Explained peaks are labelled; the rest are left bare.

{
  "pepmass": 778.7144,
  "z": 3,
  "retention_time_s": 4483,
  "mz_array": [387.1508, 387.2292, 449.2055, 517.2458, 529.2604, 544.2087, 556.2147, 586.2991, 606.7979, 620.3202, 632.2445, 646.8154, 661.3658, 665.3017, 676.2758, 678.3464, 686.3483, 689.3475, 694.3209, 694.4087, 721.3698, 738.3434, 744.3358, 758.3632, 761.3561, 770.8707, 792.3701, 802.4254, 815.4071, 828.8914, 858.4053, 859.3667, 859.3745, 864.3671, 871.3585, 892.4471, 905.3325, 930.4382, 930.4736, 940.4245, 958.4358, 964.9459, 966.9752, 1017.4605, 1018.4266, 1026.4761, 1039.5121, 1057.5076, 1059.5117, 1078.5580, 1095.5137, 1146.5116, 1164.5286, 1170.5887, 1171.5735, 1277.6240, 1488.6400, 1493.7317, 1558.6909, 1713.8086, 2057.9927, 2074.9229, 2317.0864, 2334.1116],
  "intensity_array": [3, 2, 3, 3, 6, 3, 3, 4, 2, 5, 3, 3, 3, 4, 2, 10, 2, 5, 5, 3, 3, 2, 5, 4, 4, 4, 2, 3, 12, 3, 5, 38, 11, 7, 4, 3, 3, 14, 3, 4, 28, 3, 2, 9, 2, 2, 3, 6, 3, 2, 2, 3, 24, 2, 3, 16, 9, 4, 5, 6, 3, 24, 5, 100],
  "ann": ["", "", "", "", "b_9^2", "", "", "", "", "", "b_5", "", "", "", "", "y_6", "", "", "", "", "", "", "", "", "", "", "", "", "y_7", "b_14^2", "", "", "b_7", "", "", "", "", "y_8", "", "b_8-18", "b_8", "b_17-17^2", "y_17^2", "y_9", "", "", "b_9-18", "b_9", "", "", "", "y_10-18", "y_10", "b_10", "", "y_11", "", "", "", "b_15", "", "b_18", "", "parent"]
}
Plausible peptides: {"NMRDDLNVVLFSDHGMTELK": 0.50, "NMRDDINVVLFSDHGMTELK": 0.50}
The I/L forms fit the peaks equally well.

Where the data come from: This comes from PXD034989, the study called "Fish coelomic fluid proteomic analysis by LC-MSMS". Enzyme: trypsin. Measured on timsTOF Pro.